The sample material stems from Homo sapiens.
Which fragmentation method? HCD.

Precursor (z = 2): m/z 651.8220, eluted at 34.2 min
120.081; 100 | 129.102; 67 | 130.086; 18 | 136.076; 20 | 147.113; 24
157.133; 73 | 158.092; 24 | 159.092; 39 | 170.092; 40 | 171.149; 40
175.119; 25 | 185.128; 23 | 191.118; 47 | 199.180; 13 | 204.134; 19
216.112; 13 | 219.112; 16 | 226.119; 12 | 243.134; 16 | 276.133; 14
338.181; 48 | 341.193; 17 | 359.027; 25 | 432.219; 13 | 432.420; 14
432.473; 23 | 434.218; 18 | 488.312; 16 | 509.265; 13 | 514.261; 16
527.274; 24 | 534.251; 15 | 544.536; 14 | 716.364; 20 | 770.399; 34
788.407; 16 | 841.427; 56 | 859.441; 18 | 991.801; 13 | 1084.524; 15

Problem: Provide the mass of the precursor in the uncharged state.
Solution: Using (m/z − 1.00728) × 2, the mass is 1301.629 Da.

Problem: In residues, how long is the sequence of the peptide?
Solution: The peptide has 11 residues.

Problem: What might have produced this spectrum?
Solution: FAGWADKWHGK
Posterior probability: 0.99
Competing matches: n/a

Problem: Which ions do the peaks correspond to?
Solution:
ion	m/z
immonium F	120.08
y1-H2O	129.10
y1-NH3	130.09
y1	147.11
immonium W	159.09
a2	191.12
y2	204.13
b2	219.11
b3	276.13
y3	341.19
y4-H2O	509.27
y8^2	514.26
y4	527.27
y9-NH3^2	534.25
y6	770.40
y7	841.43
y9	1084.52